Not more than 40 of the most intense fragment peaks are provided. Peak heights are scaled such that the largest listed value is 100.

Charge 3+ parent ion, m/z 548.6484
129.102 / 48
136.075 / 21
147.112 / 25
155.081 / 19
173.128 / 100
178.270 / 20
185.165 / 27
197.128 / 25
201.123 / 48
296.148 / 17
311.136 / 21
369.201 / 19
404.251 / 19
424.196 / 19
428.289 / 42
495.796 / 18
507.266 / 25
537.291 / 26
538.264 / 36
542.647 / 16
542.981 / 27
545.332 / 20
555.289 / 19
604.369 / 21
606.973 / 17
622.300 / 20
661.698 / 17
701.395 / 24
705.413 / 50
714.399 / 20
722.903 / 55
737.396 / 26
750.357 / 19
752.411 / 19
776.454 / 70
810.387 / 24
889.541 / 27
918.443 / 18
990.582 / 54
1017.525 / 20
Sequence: QAQNIVTLATSIKEK - almost certain
PTMs: none
Formula: C71H126N20O24
Mass error: -1.2 ppm
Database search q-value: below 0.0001
Measured neutral mass: 1642.923 Da
Residues the ladder does not order: Q1-I5, S11-I12, K13-E14
Ion assignments:
internal VT-CO: 173.128
y7: 776.454
y9: 990.582
y6: 705.413
y1-H2O: 129.102
internal VT: 201.123
b5-NH3: 538.264
y8: 889.541
precursor-NH3+++: 542.981
b7-H2O: 737.396
y1: 147.112
y5: 604.369
b3-NH3: 311.136
y10++: 545.332
b5: 555.289
y3: 404.251
b4-H2O: 424.196
y9++: 495.796
precursor-H2O+++: 542.647

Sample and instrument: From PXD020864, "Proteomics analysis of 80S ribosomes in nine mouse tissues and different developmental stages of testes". Sample species: Mus musculus. The digest was prepared with trypsin. The mass spectrometer used was Orbitrap Fusion Lumos, with HCD as the fragmentation method.